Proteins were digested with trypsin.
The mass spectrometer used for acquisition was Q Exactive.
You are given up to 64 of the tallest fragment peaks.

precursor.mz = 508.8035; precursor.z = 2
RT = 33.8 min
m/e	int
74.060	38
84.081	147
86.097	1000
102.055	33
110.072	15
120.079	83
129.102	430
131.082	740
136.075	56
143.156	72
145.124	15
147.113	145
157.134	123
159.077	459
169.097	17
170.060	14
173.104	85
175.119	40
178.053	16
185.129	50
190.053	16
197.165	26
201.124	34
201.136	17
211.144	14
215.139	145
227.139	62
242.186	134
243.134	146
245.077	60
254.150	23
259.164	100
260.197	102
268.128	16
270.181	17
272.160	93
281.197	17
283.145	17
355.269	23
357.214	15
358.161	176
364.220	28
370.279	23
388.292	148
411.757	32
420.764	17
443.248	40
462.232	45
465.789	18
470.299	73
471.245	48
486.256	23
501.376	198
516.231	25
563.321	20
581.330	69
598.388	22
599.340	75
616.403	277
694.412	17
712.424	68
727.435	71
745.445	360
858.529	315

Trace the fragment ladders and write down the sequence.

A precursor at m/z 508.8035 with charge 2+ means a neutral mass of 1015.592 Da.

Series: y; read from: C-terminus; start: water plus a proton (19.018):
y1 147.113: +128.095 = K
y2 260.197: +113.084 = L/I
y3 388.292: +128.095 = K
y4 501.376: +113.084 = L/I
y5 616.403: +115.027 = D
y6 745.445: +129.042 = E
y7 858.529: +113.084 = L/I
Delta (MH+ - last y): 158.07 = a gap, perhaps A + S, or G + T

Start at 1.007 (a proton) and follow the b series from the N-terminus:
b2 159.077: +158.070 = a gap, perhaps A + S, or G + T
b3 272.160: +113.083 = L/I
b5 516.231: +244.071 = a gap, perhaps D + E, or M(+15.99) + P

These singly charged ions give only part of the sequence: <gap 158.070>LEDLKLK. L stands for leucine or isoleucine, which have the same mass.

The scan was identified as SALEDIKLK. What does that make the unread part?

SA weighs 158.069, for the gap of 158.070.
Calculated mass 1015.591 Da; observed 1015.592 Da.

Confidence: near certain, 99%
Peak annotations:
84.081,imm(K-NH3)
86.097,imm(L/I)
102.055,imm(E)
129.102,y(1)-H2O
131.082,a(2)
147.113,y(1)
157.134,int. AL-CO
159.077,b(2)
185.129,int. AL
215.139,int. LE-CO
242.186,y(2)-H2O
243.134,int. LE
245.077,int. ED
254.150,b(3)-H2O
260.197,y(2)
272.160,b(3)
355.269,int. IKL
357.214,int. DIK
358.161,int. LED
364.220,y(6)-H2O^2+
370.279,y(3)-H2O
388.292,y(3)
420.764,y(7)-H2O^2+
470.299,int. DIKL
471.245,int. LEDI
486.256,int. EDIK
501.376,y(4)
516.231,b(5)
598.388,y(5)-H2O
616.403,y(5)
727.435,y(6)-H2O
745.445,y(6)
858.529,y(7)